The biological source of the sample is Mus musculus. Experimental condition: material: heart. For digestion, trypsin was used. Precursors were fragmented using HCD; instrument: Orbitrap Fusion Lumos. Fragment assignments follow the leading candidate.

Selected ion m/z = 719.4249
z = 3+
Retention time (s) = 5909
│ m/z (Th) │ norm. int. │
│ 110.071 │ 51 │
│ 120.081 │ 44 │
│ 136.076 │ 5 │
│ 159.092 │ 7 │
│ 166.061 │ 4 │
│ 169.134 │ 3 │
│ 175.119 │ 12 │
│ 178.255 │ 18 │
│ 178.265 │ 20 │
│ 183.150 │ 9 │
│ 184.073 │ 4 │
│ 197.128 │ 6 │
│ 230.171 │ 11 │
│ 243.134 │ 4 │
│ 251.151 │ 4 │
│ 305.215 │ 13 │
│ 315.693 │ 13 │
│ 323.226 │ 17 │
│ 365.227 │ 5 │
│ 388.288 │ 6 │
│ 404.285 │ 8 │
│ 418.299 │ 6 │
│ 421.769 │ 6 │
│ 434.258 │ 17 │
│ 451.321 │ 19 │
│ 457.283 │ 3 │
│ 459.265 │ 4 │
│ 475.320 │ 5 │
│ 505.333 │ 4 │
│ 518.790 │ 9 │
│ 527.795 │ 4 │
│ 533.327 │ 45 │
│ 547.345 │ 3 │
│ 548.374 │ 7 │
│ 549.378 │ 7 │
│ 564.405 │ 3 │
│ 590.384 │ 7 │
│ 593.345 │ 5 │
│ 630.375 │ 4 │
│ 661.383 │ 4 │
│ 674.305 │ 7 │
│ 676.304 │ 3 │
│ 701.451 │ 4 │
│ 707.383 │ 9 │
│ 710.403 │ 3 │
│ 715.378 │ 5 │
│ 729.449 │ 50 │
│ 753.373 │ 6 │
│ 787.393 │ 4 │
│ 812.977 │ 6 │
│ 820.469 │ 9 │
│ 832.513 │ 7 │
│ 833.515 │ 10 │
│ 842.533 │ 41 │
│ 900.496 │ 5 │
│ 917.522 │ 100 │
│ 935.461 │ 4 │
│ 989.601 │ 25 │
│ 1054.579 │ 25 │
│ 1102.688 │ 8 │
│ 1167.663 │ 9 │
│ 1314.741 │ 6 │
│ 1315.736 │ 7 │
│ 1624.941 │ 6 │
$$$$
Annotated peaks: 175.12 = y1 +R | 593.35 = y5 | 707.38 = y6 +N | 820.47 = y7 +L | 917.52 = y8 +P | 459.27 = y8++ | 1054.58 = y9 +H | 527.80 = y9++ | 1167.66 = y10 +I | 1314.74 = y11 +F | 434.26 = b1 +(tmtpro)-E | 533.33 = b2 +V | 630.38 = b3 +P | 729.45 = b4 +V | 842.53 = b5 +I | 989.60 = b6 +F | 1102.69 = b7 +I | 900.50 = y8-NH3 | 518.79 = y9-H2O++ | 505.33 = a2 | 701.45 = a4 | 169.13 = internal VP-CO | 197.13 = internal VP | 251.15 = internal IH | 457.28 = internal PVIF | 110.07 = H immonium | 120.08 = F immonium | 305.22 = tag ion | 1315.74 = y11 isotope
Matches:
1) (tmtpro)-EVPVIFIHPLNTGLFR (99%)
PTMs: a TMTpro tag on the N-terminus
Elemental formula: C97[13C]7H163N23[15N]2O24
Calculated mass: 2155.2478 Da
Precursor mass error: +2.3 ppm
Share of listed intensity explained: 67%
Taxon: Mus musculus
Residues whose order the peaks leave open: T12-F15